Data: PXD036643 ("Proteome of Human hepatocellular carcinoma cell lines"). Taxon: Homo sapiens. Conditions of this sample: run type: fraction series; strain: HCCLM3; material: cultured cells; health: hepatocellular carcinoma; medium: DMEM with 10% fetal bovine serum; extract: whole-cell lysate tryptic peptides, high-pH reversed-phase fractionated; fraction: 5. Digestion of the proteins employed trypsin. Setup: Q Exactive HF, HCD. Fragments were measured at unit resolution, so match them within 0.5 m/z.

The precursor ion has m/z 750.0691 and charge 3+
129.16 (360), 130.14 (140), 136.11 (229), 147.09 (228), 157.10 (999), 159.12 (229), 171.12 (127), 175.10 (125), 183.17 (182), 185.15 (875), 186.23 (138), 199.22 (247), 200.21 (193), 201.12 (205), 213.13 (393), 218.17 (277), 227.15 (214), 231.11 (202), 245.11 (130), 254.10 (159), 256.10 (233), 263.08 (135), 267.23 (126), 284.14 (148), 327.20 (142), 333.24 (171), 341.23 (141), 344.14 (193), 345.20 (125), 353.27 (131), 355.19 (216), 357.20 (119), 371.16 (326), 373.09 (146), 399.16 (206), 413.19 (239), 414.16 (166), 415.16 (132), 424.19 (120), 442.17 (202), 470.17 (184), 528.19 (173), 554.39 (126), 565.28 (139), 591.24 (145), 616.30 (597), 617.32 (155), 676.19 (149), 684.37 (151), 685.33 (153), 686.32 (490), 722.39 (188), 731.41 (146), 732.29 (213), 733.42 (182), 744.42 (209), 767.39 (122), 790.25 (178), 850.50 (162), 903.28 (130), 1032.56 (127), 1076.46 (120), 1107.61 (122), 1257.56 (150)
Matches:
* AIEENLLDDKHLLKPWDAK, probability 0.99
PTMs: none; Formula: C102H162N26O31; Error: -2.0 ppm; Explained intensity: 37%; Cleavages seen: 9 of 18; Source protein: CREB-regulated transcription coactivator 2 (CRTC2, Q53ET0); Residues: 215-233; Specificity: one end was not made by the enzyme
Fragment annotation:
157.10 a2
185.15 b2
616.30 y5
129.16 y1-H2O
218.17 y2
159.12 imm W
147.09 y1
744.42 y6
201.12 y2-NH3
790.25 y13^2
333.24 y3
617.32 y5 iso1
676.19 y11^2
1032.56 y17^2
554.39 y9^2
1107.61 y9